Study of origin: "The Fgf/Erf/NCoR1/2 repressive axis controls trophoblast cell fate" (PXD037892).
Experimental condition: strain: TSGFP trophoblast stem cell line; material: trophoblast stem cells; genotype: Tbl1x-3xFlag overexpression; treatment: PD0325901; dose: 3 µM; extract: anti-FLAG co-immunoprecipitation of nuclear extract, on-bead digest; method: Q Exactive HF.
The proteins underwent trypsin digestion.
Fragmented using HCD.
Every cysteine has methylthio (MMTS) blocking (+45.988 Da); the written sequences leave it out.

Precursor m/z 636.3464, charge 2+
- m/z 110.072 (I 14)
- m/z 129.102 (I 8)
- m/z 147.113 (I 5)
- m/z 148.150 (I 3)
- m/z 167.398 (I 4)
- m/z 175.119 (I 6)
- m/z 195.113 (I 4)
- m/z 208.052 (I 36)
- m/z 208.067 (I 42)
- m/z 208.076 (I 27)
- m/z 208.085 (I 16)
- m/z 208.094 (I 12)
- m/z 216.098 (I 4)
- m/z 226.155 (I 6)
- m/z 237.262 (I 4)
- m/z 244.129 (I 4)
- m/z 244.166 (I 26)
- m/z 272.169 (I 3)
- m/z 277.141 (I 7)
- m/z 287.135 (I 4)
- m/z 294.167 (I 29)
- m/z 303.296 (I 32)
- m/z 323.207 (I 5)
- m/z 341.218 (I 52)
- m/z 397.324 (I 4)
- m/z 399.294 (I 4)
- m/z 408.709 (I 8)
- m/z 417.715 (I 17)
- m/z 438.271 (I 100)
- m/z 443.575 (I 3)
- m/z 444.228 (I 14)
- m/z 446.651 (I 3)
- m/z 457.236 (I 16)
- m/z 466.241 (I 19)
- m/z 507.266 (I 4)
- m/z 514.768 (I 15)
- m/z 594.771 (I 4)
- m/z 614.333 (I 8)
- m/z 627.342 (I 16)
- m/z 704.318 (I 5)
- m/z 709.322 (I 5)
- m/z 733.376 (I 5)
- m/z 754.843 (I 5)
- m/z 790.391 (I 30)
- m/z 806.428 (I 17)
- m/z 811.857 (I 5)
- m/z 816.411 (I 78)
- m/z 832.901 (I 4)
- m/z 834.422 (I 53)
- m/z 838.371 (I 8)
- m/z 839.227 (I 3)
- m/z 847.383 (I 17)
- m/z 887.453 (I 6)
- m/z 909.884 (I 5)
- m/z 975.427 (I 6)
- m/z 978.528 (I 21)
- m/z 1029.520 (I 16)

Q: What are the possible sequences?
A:
- HRPSSPATPPPK (secure)

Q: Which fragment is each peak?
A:
m/z 110.072: imm H
m/z 129.102: y1-H2O
m/z 147.113: y1
m/z 195.113: int. PP
m/z 226.155: y2-H2O
m/z 244.166: y2
m/z 277.141: b2-NH3
m/z 294.167: b2
m/z 323.207: y3-H2O
m/z 341.218: y3
m/z 408.709: b8-H2O 2+
m/z 417.715: b8 2+
m/z 438.271: y4
m/z 457.236: b9-H2O 2+
m/z 466.241: b9 2+
m/z 514.768: b10 2+
m/z 627.342: p-H2O 2+
m/z 733.376: b7
m/z 806.428: a8
m/z 816.411: b8-H2O
m/z 834.422: b8
m/z 978.528: y10

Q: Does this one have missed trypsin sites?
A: No, none.

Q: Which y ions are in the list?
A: y1, y2, y3, y4 and y10.

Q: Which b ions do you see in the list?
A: b2, b7, b8, b9 and b10.

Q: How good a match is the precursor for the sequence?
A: Error 0.0 ppm vs. calculated m/z 636.3464.